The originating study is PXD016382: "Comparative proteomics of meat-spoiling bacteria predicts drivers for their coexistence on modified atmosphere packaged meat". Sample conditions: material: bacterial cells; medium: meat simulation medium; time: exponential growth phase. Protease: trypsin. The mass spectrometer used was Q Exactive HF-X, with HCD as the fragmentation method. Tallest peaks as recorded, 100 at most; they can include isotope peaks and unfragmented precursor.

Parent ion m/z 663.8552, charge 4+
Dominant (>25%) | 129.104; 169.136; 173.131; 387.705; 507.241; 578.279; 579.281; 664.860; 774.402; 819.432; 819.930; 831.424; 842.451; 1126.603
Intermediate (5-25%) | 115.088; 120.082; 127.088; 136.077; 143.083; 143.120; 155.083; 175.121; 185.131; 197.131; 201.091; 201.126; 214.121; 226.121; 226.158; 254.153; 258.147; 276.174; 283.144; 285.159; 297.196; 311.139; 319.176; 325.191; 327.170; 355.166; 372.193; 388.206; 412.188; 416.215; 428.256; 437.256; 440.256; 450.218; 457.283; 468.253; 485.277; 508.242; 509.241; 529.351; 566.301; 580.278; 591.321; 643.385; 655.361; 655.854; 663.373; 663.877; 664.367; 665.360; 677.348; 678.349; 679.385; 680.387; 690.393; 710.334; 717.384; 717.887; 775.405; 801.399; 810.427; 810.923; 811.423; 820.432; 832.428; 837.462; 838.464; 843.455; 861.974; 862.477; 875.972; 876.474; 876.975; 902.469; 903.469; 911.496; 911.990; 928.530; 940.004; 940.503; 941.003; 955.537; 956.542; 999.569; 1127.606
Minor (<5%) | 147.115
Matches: {"KIADYVFKPNAEGFGIAGPVAGMSGR": "confident"}
Chemical formula: C120H186N32O34S; Explained intensity: 62%; From protein: Aldehyde-alcohol dehydrogenase (adhE, A0AB35G039); Location: 302-327
Peak annotations: 507.241 (y(5)+), 578.279 (y(6)+), 387.705 (y(8)++), 169.136 (internal PV-CO), 819.930 (b(15)++ isotope), 819.432 (b(15)++), 774.402 (y(8)+), 831.424 (y(9)+), 579.281 (y(6)+ isotope), 677.348 (y(7)+), 940.503 (b(18)++ isotope), 508.242 (y(5)+ isotope), 940.004 (b(18)++), 155.083 (internal GP), 120.082 (imm F), 902.469 (y(10)+), 875.972 (b(16)++), 876.474 (b(16)++ isotope), 197.131 (internal PV), 837.462 (b(7)+), 388.206 (y(8)++ isotope), 820.432 (b(15)++ 2nd isotope), 775.405 (y(8)+ isotope), 690.393 (b(6)+), 175.121 (y(1)+), 450.218 (y(4)+), 832.428 (y(9)+ isotope), 226.158 (internal KP), 941.003 (b(18)++ 2nd isotope), 717.384 (b(13)++), 903.469 (y(10)+ isotope), 254.153 (internal GPV), 319.176 (y(3)+), 838.464 (b(7)+ isotope), 876.975 (b(16)++ 2nd isotope), 428.256 (b(4)+), 127.088 (internal GP-CO), 678.349 (y(7)+ isotope), 717.887 (b(13)++ isotope), 136.077 (imm Y), 325.191 (internal AGPV), 810.923 (b(15)-NH3++), 416.215 (y(9)++), 591.321 (b(5)+), 201.091 (internal AE), 810.427 (b(15)-H2O++), 911.496 (b(17)++), 283.144 (internal PNA), 412.188 (internal PNAE), 185.131 (internal IA), 226.121 (internal AGP), 509.241 (y(5)+ 2nd isotope), 811.423 (b(15)-NH3++ isotope), 911.990 (b(17)++ isotope), 276.174 (internal FK)